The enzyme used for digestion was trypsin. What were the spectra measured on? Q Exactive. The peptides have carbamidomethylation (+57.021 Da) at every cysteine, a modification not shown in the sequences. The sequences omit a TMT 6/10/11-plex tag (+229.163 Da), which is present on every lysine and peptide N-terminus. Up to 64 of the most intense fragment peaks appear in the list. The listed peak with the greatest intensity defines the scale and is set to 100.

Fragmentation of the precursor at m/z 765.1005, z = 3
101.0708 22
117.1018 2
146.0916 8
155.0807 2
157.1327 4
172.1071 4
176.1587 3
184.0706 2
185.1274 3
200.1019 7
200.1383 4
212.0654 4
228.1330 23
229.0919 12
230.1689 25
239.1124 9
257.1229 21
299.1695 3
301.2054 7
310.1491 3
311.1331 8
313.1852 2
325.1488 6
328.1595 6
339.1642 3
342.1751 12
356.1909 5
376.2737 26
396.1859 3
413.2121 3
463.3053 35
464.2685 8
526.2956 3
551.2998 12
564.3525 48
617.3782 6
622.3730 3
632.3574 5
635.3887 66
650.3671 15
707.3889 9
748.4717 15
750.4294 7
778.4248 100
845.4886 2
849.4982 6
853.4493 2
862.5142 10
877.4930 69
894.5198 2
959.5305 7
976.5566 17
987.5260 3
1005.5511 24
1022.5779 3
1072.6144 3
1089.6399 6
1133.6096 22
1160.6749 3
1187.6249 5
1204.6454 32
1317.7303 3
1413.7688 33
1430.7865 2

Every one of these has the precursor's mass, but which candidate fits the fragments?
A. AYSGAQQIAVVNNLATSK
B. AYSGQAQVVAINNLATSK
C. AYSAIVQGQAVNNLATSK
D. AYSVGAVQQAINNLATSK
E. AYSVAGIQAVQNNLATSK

D: AYSVGAVQQAINNLATSK.

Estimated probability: 0.99
Peaks accounted for: {"y1": 376.2737, "y2": 463.3053, "y3": 564.3525, "y4": 635.3887, "y5": 748.4717, "y6": 862.5142, "y7": 976.5566, "y8": 1089.6399, "y9": 1160.6749, "b1": 301.2054, "b2": 464.2685, "b3": 551.2998, "b4": 650.3671, "b5": 707.3889, "b6": 778.4248, "b7": 877.4930, "b8": 1005.5511, "b9": 1133.6096, "b10": 1204.6454, "b11": 1317.7303, "y4-18": 617.3782, "y6-17": 845.4886, "y7-17": 959.5305, "y8-17": 1072.6144, "b4-18": 632.3574, "b10-17": 1187.6249, "b12-18": 1413.7688, "a4": 622.3730, "a6": 750.4294, "a7": 849.4982, "int. AI-28": 157.1327, "int. QA-28": 172.1071, "int. AI": 185.1274, "int. QA": 200.1019, "int. VQ-28": 200.1383, "int. VQ": 228.1330, "int. NN": 229.0919, "int. QQ": 257.1229, "int. AVQ": 299.1695, "int. QAI": 313.1852, "int. QQA": 328.1595, "int. INN": 342.1751, "int. VQQ": 356.1909, "int. AINN": 413.2121, "Q immonium": 101.0708, "intact tag": 230.1689}